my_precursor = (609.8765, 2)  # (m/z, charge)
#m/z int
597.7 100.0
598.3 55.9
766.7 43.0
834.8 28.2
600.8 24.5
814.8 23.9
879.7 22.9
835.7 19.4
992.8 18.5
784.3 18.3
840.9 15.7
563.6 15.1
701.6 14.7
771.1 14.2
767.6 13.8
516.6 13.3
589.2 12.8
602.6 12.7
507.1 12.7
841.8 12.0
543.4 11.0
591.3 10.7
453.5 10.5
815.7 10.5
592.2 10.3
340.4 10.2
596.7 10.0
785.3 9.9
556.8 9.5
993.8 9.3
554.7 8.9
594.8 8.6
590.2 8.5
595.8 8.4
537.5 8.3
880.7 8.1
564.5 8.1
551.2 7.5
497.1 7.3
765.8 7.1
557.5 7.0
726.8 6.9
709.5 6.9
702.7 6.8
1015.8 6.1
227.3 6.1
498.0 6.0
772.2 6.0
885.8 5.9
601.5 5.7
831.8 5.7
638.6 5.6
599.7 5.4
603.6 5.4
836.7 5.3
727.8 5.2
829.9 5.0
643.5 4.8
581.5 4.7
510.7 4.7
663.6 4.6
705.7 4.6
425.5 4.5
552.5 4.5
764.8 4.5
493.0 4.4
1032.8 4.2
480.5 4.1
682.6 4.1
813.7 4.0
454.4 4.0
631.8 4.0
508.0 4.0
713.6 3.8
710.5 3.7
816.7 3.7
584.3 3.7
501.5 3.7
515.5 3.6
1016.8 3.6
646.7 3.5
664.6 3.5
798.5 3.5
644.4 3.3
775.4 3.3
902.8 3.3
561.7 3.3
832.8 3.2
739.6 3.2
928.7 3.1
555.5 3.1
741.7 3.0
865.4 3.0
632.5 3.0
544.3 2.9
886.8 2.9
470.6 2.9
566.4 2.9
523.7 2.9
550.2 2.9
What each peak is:
ion	m/z
y4	480.5
y5 +G	537.5
y6 +T	638.6
y7 +A	709.5
y8 +G	766.7
y9 +L	879.7
y10 +I	992.8
b2 +IL	227.3
b3 +I	340.4
b4 +L	453.5
b6 +GA	581.5
b7 +T	682.6
b8 +G	739.6
b9 +Y	902.8
b10 +I	1015.8
b6-H2O	563.6
a4	425.5
b4 isotope	454.4
y7 isotope	710.5
y8 isotope	767.6
y9 isotope	880.7
y10 isotope	993.8
b10 isotope	1016.8
Best match: ILILGATGYIGK
Probability: 99%
Modifications: none; Elemental formula: C58H99N13O15; Backbone bonds with an ion: 9 of 11; Neutral mass: 1217.738 Da; Residues the ladder does not order: G11-K12

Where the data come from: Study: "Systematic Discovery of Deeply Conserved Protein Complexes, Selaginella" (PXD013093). The origin of the sample is Selaginella moellendorffii. The sample: run type: fraction series; material: green tissue; extract: native protein extract, size exclusion chromatography; fraction: SEC fraction 26. Proteolysis was carried out with trypsin. The spectra were recorded on Orbitrap Fusion Lumos. Expect fragment mass errors of up to 0.5 m/z.